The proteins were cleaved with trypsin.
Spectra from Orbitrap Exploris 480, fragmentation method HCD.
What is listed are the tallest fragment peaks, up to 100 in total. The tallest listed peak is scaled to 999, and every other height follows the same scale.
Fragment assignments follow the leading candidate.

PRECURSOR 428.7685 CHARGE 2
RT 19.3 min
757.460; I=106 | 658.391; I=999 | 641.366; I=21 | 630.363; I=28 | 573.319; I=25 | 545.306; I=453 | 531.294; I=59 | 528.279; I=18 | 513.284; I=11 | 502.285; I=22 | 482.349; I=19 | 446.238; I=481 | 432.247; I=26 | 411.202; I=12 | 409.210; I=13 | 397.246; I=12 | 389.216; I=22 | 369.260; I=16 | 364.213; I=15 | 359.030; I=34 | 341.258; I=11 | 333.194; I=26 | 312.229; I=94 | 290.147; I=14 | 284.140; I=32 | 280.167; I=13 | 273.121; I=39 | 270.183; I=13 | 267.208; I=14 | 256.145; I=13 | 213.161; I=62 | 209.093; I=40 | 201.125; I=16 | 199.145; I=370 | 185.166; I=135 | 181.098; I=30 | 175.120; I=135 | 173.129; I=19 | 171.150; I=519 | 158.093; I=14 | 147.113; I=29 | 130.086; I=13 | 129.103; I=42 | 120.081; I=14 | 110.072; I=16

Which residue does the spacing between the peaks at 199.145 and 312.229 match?
That is a gap of 113.084, so it matches leucine or isoleucine (L/I) (residue mass 113.084).

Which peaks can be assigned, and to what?
y1 175.120; y2 290.147; y3 389.216; y4 446.238; y5 545.306; y6 658.391; y7 757.460; b2 199.145; b3 312.229; y1-NH3 158.093; y2-NH3 273.121; y5-NH3 528.279; y6-NH3 641.366; a2 171.150; int(VL-CO) 185.166; int(VL) 213.161; int(LVG) 270.183

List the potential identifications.
VVLVGVDR (very strong)

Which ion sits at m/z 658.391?
The peak at m/z 658.391 is y6: the last 6 residues (LVGVDR), charge 1+.

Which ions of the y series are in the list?
y1, y2, y3, y4, y5, y6 and y7.

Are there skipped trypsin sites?
None present.

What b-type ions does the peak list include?
b2 and b3.